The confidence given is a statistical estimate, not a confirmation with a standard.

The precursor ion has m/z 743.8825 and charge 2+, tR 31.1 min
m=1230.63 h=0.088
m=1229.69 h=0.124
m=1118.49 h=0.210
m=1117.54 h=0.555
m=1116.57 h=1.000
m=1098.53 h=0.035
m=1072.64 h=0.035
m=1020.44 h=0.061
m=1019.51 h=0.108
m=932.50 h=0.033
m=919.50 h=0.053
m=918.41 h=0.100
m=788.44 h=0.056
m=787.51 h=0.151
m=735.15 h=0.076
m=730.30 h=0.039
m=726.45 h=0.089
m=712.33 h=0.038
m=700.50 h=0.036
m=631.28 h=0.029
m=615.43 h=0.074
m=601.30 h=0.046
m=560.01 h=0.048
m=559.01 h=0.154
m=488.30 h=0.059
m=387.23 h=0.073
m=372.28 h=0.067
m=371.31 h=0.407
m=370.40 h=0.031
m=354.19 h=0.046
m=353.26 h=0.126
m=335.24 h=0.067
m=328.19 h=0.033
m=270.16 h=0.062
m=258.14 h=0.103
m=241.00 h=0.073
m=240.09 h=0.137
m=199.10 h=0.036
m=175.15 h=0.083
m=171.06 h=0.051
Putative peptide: EKLPTMGELTPDR
P(correct): 0.99
Theoretical neutral mass: 1485.7497 Da; Precursor mass error: +0.5 ppm; Share of listed intensity explained: 83%; Cleavages seen: 10 of 12; Measured neutral mass: 1485.750 Da
Assignments:
m=1230.63 h=0.088 (y11 isotope)
m=1229.69 h=0.124 (y11)
m=1118.49 h=0.210 (?)
m=1117.54 h=0.555 (y10 isotope)
m=1116.57 h=1.000 (y10)
m=1098.53 h=0.035 (y10-H2O)
m=1072.64 h=0.035 (a10)
m=1020.44 h=0.061 (y9 isotope)
m=1019.51 h=0.108 (y9)
m=932.50 h=0.033 (?)
m=919.50 h=0.053 (y8 isotope)
m=918.41 h=0.100 (y8)
m=788.44 h=0.056 (y7 isotope)
m=787.51 h=0.151 (y7)
m=735.15 h=0.076 (parent-H2O++)
m=730.30 h=0.039 (y6)
m=726.45 h=0.089 (?)
m=712.33 h=0.038 (y6-H2O)
m=700.50 h=0.036 (b6)
m=631.28 h=0.029 (?)
m=615.43 h=0.074 (y11++)
m=601.30 h=0.046 (y5)
m=560.01 h=0.048 (?)
m=559.01 h=0.154 (y10++)
m=488.30 h=0.059 (y4)
m=387.23 h=0.073 (y3)
m=372.28 h=0.067 (b3 isotope)
m=371.31 h=0.407 (b3)
m=370.40 h=0.031 (?)
m=354.19 h=0.046 (?)
m=353.26 h=0.126 (b3-H2O)
m=335.24 h=0.067 (?)
m=328.19 h=0.033 (?)
m=270.16 h=0.062 (?)
m=258.14 h=0.103 (b2)
m=241.00 h=0.073 (?)
m=240.09 h=0.137 (b2-H2O)
m=199.10 h=0.036 (?)
m=175.15 h=0.083 (y1)
m=171.06 h=0.051 (?)

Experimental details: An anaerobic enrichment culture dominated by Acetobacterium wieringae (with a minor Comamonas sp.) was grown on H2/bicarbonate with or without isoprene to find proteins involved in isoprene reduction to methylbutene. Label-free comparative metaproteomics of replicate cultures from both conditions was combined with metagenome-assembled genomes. Protein digestion was performed with trypsin. These are HCD spectra acquired on Orbitrap Fusion Lumos. Fragment m/z values are accurate only to about 0.5.